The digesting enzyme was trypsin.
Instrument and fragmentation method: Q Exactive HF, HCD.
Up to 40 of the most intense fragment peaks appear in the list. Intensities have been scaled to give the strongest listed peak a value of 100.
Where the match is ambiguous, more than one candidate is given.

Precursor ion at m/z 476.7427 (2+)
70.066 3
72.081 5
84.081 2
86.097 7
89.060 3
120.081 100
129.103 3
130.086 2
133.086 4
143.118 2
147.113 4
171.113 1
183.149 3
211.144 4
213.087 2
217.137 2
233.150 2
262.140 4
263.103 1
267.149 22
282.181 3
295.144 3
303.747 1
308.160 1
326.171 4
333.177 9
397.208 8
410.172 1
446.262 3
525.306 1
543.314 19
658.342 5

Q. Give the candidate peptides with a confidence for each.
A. FFDPLADK
Estimated probability: 0.99
Other contenders: none

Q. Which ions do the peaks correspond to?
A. [(120.081, "immonium F"), (267.149, "a2"), (543.314, "y5"), (333.177, "y3"), (397.208, "int. DPLA"), (86.097, "immonium L/I"), (658.342, "y6"), (262.140, "y2"), (211.144, "int. PL"), (326.171, "int. DPL"), (147.113, "y1"), (70.066, "immonium P"), (129.103, "y1-H2O"), (183.149, "int. PL-CO"), (295.144, "b2"), (282.181, "int. PLA"), (446.262, "y4"), (84.081, "immonium K-NH3"), (213.087, "int. DP"), (130.086, "y1-NH3"), (263.103, "int. FD"), (410.172, "b3"), (525.306, "y5-H2O")]

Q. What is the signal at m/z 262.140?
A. Peak m/z 262.140 -> y2: the last 2 residues (DK), charge 1+.

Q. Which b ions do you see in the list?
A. b2 and b3.

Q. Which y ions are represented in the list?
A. y1, y2, y3, y4, y5 and y6.

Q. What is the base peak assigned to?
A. For m/z 120.081, the assignment is immonium F: the immonium ion of phenylalanine.